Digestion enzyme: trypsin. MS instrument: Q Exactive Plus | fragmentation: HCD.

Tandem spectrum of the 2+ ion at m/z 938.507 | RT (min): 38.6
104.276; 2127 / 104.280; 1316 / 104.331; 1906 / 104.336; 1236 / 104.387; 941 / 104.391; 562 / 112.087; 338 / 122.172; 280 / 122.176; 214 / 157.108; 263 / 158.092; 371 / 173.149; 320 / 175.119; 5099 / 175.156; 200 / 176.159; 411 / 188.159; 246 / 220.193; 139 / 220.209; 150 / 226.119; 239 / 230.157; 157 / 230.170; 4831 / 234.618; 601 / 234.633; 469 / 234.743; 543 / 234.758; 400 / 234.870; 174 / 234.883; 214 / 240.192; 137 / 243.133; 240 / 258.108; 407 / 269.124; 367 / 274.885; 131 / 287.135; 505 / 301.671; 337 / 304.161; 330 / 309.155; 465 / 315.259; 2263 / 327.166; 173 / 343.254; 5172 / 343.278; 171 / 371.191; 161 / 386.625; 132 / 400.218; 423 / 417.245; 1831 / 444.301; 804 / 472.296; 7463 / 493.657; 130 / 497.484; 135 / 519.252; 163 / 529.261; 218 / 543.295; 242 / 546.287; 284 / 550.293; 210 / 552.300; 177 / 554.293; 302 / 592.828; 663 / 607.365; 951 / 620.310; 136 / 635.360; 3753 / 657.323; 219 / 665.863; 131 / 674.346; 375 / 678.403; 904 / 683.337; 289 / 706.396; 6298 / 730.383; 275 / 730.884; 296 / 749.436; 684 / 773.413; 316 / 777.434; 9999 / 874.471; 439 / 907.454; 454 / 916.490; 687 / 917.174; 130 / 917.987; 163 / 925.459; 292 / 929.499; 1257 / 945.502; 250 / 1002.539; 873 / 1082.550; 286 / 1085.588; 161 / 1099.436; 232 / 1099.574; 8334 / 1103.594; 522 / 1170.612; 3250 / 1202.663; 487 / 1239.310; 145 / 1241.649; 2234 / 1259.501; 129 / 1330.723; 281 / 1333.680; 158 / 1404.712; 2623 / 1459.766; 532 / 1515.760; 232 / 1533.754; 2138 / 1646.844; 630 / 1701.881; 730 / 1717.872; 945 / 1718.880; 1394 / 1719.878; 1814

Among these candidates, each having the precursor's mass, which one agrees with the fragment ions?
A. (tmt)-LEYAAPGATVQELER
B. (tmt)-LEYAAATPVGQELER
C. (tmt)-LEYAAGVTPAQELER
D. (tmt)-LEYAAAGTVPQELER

(A)
b and y ions matched in the spectrum: 24 for A, 20 for B, 20 for C and 20 for D.

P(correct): 0.99
Annotation: 175.119 [y1]; 304.161 [y2]; 417.245 [y3]; 546.287 [y4]; 674.346 [y5]; 773.413 [y6]; 945.502 [y8]; 1099.574 [y10]; 550.293 [y10 2+]; 1170.612 [y11]; 1241.649 [y12]; 1404.712 [y13]; 1533.754 [y14]; 343.254 [b1]; 472.296 [b2]; 635.360 [b3]; 706.396 [b4]; 777.434 [b5]; 1002.539 [b8]; 1103.594 [b9]; 1202.663 [b10]; 1330.723 [b11]; 1459.766 [b12]; 1701.881 [b14]; 157.108 [y1-H2O]; 158.092 [y1-NH3]; 287.135 [y2-NH3]; 400.218 [y3-NH3]; 529.261 [y4-NH3]; 657.323 [y5-NH3]; 1082.550 [y10-NH3]; 1085.588 [b9-H2O]; 315.259 [a1]; 444.301 [a2]; 607.365 [a3]; 678.403 [a4]; 749.436 [a5]; 929.499 [precursor-H2O 2+]; 226.119 [int. APG]; 243.133 [int. EL]; 258.108 [int. QE]; 327.166 [int. PGAT]; 371.191 [int. QEL]; 554.293 [int. PGATVQ]; 112.087 [imm. R-NH3]; 230.170 [tag ion]